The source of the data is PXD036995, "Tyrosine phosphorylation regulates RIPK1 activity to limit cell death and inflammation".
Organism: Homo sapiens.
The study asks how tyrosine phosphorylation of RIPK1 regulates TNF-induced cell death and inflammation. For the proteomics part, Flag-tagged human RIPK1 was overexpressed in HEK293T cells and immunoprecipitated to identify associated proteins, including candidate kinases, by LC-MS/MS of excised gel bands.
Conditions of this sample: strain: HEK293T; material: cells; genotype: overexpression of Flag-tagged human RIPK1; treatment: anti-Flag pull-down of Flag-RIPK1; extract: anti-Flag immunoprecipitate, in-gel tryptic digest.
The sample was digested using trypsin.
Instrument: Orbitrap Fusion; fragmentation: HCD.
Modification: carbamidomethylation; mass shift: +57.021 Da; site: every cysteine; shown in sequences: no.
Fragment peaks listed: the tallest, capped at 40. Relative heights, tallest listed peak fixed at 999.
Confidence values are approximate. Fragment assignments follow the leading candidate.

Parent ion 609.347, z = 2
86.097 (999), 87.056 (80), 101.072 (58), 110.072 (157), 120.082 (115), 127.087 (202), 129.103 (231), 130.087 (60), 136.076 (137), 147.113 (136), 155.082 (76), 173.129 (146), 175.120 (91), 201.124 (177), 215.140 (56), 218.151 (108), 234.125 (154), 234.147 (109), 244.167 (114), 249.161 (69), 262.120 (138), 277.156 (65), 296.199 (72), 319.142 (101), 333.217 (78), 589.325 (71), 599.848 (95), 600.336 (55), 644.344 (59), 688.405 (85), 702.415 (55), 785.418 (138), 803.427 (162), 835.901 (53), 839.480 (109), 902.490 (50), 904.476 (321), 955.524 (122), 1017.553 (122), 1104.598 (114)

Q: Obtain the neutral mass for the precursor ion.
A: In daltons, 1216.679, from (m/z − 1.00728) × 2.

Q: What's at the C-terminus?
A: Lysine, i.e. K.

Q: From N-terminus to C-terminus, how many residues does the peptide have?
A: 11 residues in total.

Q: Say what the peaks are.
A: y(1) +K at 147.113, y(2) +S at 234.147, y(3) +V at 333.217, y(6) +NQI at 688.405, y(7) +D at 803.427, y(8) +T at 904.476, y(9) +L at 1017.553, y(10) +S at 1104.598, b(2) +LS at 201.124, y(1)-H2O at 129.103, y(1)-NH3 at 130.087, y(7)-H2O at 785.418, b(3)-H2O at 296.199, a(2) at 173.129, p-H2O++ at 600.336, internal LT at 215.140, imm(L/I) at 86.097, imm(N) at 87.056, imm(Q) at 101.072

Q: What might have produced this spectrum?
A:
* LSLTDNQIVSK 99%